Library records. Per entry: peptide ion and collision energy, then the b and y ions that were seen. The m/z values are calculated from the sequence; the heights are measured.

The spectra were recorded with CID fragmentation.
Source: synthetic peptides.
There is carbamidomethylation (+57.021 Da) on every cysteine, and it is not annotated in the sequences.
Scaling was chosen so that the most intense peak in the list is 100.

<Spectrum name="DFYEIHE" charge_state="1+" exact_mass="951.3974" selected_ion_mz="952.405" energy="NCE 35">
<mz>285.119 398.203 426.166 527.246 555.209 668.293 690.309 805.352 837.378</mz>
<i>21 11 4 9 36 21 16 100 40</i>
<ann>"y2" "y3" "b3" "y4" "b4" "b5" "y5" "b6" "y6"</ann>
</Spectrum>

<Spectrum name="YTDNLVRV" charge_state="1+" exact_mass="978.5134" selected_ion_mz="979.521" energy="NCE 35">
<mz>486.340 494.188 600.383 607.272 706.341 715.410 862.442</mz>
<i>3 2 100 5 4 6 17</i>
<ann>"y4" "b4" "y5" "b5" "b6" "y6" "b7"</ann>
</Spectrum>

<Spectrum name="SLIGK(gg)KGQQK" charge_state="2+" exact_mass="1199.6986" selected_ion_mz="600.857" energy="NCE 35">
<mz>201.123 275.171 314.207 371.229 403.230 415.746 444.257 460.251 463.775 500.799 527.804 557.341 588.346 613.367 741.462 798.483 830.484 887.506 926.542 1000.590 1054.600</mz>
<i>10 4 5 4 1 6 42 31 2 100 7 6 21 14 14 5 8 50 13 12 12</i>
<ann>"b2" "y2" "b3" "b4" "y3" "y6++" "y7++" "y4" "b8++" "y8++" "b9++" "y9++" "y5" "b5" "b6" "b7" "y6" "y7" "b8" "y8" "b9"</ann>
</Spectrum>

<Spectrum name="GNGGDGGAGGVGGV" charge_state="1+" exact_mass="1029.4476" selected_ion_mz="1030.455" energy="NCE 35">
<mz>445.241 516.278 573.299 586.222 630.321 643.243 700.265 745.348 799.333 802.369 856.354 859.390 913.376 973.433</mz>
<i>18 15 12 25 75 2 5 18 100 32 32 67 43 12</i>
<ann>"y6" "y7" "y8" "b8" "y9" "b9" "b10" "y10" "b11" "y11" "b12" "y12" "b13" "y13"</ann>
</Spectrum>